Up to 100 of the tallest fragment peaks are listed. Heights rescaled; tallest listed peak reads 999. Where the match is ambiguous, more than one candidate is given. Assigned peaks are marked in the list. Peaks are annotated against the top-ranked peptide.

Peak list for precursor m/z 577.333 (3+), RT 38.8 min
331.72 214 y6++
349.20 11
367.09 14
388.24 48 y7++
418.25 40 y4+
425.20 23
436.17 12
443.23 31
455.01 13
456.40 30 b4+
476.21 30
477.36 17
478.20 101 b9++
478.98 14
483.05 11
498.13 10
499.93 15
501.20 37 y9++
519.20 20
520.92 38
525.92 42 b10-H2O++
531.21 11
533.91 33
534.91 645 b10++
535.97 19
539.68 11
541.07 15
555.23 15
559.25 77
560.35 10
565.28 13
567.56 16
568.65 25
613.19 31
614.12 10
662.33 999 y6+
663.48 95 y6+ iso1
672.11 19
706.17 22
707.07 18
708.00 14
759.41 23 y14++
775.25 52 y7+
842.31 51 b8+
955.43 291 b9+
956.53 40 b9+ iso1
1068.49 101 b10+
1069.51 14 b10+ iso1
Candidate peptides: {"VLDKASDILIPFPSSK": "99%"}
Mods: none
Molecular formula: C80H132N18O24
Intensity explained: 82%
Cleavages seen: 7 of 15
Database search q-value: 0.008
Source protein: RNA-binding protein involved in heterochromatin assembly dri1 (dri1, O13801)
Residues: 316-331
Observed mass: 1728.977 Da
Order taken from the database: V1-L2, D3-K4, A5-D7, P11-F12, P13-K16

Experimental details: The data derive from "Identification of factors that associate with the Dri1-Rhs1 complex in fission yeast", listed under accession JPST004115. Sample organism: Schizosaccharomyces pombe. Conditions of this sample: treatment: Dri1-Rhs1 complex pull-down. Protein digestion was performed with trypsin. Mass spectrometer LTQ Orbitrap, fragmentation CID. Fragments were measured at unit resolution, so match them within 0.5 m/z.